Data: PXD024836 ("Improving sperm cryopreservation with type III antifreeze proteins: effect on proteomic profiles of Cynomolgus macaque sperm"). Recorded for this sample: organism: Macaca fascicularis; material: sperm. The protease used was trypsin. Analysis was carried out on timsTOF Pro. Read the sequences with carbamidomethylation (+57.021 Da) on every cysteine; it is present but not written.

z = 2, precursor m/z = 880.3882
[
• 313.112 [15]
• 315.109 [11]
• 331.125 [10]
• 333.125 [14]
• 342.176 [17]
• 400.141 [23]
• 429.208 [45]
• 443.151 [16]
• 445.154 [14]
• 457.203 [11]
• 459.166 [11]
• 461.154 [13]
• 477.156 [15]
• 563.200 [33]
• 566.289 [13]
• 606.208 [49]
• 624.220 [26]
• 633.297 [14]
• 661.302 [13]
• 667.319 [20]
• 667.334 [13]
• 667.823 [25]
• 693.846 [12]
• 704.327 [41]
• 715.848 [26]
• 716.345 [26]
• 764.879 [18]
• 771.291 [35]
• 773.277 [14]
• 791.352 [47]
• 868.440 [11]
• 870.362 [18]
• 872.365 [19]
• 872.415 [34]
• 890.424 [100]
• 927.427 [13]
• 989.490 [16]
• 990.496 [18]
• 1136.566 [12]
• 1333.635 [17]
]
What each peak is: 890.424 (y8) | 606.208 (b5-H2O) | 791.352 (y7) | 704.327 (y6) | 771.291 (b6) | 872.415 (y8-H2O) | 624.220 (b5) | 870.362 (b7) | 990.496 (y9 isotope) | 989.490 (y9) | 443.151 (b4-H2O) | 313.112 (int(QDS-H2O)) | 633.297 (y5) | 461.154 (b4) | 693.846 (y12^2) | 1136.566 (y10) | 331.125 (int(QDS))
Peptide candidates:
  (carb)-SQDSYFVVSATNENR	80%
  anything else	20%
Neutral mass: 1758.762 Da